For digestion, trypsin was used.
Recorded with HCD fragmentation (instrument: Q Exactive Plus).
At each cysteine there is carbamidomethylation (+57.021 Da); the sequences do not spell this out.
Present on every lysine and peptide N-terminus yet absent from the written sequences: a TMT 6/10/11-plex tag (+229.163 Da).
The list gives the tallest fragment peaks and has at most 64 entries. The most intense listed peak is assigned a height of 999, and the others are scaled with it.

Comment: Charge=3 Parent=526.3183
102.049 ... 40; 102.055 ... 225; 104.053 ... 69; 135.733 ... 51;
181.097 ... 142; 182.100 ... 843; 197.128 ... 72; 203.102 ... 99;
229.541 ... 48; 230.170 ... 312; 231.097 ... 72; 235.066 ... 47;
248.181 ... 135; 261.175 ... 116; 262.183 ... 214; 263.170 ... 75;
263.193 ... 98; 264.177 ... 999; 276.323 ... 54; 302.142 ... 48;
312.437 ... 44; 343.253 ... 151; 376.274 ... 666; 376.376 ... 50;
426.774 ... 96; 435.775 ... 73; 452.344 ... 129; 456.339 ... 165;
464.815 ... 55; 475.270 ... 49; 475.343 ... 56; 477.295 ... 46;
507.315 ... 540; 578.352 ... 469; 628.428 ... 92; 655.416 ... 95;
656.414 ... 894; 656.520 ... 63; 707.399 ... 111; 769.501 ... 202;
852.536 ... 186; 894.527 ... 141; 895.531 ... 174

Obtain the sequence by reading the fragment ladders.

The precursor at m/z 526.3183, charge 3+, has a neutral mass of 1575.933 Da.

We read the y series from the C-terminus, starting from water plus a proton (19.018):
y1 376.274: +357.256 = K(+229.16)
y2 507.315: +131.041 = M
y3 578.352: +71.037 = A
y4 707.399: +129.047 = E
Subtracting the last y ion from MH+: 869.54 = a stretch of undetermined residues

The b ladder begins at 1.007 (a proton) and is read from the N-terminus:
b1 343.253: +342.246 = L/I with the terminal +229.16
b2 456.339: +113.086 = L/I
b4 656.414: +200.075 = a gap that could be A + E
b5 769.501: +113.087 = L/I

Between the cleavages of b 769.501 and y 707.399, by the precursor mass: 101.05 = T

Together the steps give LL(200.075 Da)LTEAMK, with each open stretch written as its mass. Any L could be I.

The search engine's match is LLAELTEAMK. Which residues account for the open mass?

200.075 = AE (calculated 200.080)
Calculated mass 1575.931 Da; observed 1575.933 Da.

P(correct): 0.99
Peak annotations: 376.274 (y1), 507.315 (y2), 578.352 (y3), 707.399 (y4), 343.253 (b1), 456.339 (b2), 656.414 (b4), 769.501 (b5), 852.536 (b6-H2O), 203.102 (int TE-CO), 231.097 (int TE), 102.055 (immonium E), 104.053 (immonium M), 230.170 (intact tag)